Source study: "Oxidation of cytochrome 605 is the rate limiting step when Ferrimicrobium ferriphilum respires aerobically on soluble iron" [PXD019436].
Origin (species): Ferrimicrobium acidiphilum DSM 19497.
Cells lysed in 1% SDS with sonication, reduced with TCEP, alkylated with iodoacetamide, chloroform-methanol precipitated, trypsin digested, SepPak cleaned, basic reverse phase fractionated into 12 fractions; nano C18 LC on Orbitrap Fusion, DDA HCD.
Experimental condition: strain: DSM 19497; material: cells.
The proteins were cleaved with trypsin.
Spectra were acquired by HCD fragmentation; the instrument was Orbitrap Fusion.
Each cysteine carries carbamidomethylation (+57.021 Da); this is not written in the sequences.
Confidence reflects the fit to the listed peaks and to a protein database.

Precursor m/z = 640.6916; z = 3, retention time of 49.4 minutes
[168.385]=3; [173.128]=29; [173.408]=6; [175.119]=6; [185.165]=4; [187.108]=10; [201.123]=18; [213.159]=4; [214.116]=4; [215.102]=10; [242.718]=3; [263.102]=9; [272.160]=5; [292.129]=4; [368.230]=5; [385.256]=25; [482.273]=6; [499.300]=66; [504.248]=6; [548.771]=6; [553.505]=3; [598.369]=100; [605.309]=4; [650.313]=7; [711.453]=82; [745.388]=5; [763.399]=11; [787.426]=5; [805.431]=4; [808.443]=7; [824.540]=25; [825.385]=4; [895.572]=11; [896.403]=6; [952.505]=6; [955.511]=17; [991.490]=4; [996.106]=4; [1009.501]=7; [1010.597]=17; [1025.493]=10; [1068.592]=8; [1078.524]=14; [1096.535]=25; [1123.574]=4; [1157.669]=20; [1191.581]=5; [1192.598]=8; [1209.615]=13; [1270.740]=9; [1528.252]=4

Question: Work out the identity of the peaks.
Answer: a2 173.128; y1 175.119; int(LV-CO) 185.165; b2 201.123; int(LV) 213.159; int(FD) 263.102; b3 272.160; int(YQ) 292.129; y3-NH3 368.230; y3 385.256; y4-NH3 482.273; y4 499.300; b5-H2O 504.248; y5 598.369; b6 650.313; y6 711.453; b7-H2O 745.388; b7 763.399; y7 824.540; y8 895.572; y9 1010.597; b9 1025.493; b10-H2O 1078.524; b10 1096.535; y10 1157.669; b11-NH3 1192.598; b11 1209.615; y11 1270.740

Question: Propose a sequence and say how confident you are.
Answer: SLASYQIFDALLVNPLR
Chance of being right: 99%

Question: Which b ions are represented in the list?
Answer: b2, b3, b6, b7, b9, b10 and b11.